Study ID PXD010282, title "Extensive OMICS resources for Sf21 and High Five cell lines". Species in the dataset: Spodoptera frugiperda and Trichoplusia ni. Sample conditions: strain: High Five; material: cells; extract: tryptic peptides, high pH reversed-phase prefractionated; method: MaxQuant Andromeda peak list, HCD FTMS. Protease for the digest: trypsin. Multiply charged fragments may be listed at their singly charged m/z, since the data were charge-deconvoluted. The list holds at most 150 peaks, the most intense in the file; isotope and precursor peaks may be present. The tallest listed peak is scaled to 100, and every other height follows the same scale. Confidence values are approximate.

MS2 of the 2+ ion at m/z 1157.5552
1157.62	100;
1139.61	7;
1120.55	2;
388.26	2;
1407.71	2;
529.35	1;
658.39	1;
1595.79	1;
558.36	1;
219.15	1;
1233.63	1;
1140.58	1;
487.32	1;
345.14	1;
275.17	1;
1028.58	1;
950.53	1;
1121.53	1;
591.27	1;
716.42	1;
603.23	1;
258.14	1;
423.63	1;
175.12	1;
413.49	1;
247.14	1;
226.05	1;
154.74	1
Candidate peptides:
1. VFTNEQSTSSLSSDDSAAVLQK (0.99)
Precursor error: -0.6 ppm
Share of listed intensity explained: 9%
Peak labels: 275.17: y2 +QK, 388.26: y3 +L, 487.32: y4 +V, 558.36: y5 +A, 1120.55: y11, 1233.63: y12 +L, 1407.71: y14 +SS, 1595.79: y16 +ST, 247.14: b2 +VF, 591.27: b5 +TNE, 258.14: y2-NH3, 219.15: a2